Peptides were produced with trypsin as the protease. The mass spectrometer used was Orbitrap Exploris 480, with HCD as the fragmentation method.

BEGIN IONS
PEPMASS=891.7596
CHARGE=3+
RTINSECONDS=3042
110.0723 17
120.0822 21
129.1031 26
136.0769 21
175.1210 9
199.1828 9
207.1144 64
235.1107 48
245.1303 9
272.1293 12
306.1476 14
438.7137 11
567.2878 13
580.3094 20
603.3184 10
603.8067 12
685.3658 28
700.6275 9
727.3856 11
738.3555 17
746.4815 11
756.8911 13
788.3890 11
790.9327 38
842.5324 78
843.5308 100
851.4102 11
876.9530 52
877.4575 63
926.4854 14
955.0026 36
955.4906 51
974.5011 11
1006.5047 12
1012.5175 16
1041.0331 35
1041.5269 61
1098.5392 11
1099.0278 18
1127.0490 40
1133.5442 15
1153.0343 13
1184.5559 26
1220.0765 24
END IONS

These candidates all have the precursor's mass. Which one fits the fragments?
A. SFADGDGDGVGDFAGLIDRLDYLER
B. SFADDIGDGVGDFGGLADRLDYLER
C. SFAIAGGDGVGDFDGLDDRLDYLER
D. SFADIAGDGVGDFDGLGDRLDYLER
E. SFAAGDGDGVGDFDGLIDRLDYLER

Result: A, SFADGDGDGVGDFAGLIDRLDYLER. The b and y ion matches total 14 for A, 7 for B, 6 for C, 7 for D and 6 for E.

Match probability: 99%
Assigned peaks: 120.08 (imm(F)), 136.08 (imm(Y)), 175.12 (y1), 207.11 (a2), 235.11 (b2), 306.15 (b3), 580.31 (y4), 790.93 (y13++), 876.95 (y15++), 877.46 (y15++ iso1), 926.49 (y16++), 955.00 (y17++), 1012.52 (y18++), 1041.03 (y19++), 1041.53 (y19++ iso1), 1098.54 (y20++), 1127.05 (y21++), 1184.56 (y22++), 1220.08 (y23++)